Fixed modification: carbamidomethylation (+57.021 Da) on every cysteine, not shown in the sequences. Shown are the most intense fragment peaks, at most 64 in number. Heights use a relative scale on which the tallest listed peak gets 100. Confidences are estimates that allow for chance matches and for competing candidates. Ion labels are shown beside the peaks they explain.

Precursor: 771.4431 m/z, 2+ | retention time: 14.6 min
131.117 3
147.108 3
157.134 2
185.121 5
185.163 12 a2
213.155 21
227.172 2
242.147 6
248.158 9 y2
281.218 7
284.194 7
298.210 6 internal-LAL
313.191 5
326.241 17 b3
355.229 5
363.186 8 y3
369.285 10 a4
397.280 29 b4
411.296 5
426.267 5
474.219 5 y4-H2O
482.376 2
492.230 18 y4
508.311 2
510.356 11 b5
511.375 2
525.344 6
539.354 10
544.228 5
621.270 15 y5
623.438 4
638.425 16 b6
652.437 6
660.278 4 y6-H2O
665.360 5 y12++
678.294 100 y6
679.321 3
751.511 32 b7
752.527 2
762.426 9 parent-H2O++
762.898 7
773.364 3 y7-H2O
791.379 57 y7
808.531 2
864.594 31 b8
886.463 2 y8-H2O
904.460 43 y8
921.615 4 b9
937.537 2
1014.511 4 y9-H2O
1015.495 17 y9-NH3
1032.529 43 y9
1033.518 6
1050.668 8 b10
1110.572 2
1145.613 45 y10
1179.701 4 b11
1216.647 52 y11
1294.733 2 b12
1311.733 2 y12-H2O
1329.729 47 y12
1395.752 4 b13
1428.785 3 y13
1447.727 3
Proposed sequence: IVLALQILGEEDTK
Probability correct: 0.99
Mods: none | Formula: C69H120N16O23 | Monoisotopic mass: 1540.8712 Da | Precursor mass error: +0.3 ppm | Intensity explained: 83% | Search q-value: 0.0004

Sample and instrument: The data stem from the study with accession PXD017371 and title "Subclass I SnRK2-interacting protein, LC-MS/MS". Sample: Arabidopsis thaliana. Experimental condition: material: seedlings, GFP immunoprecipitate; extract: anti-GFP co-immunoprecipitation. The peptides come from proteins digested with trypsin. Mass spectrometer used: TripleTOF 5600.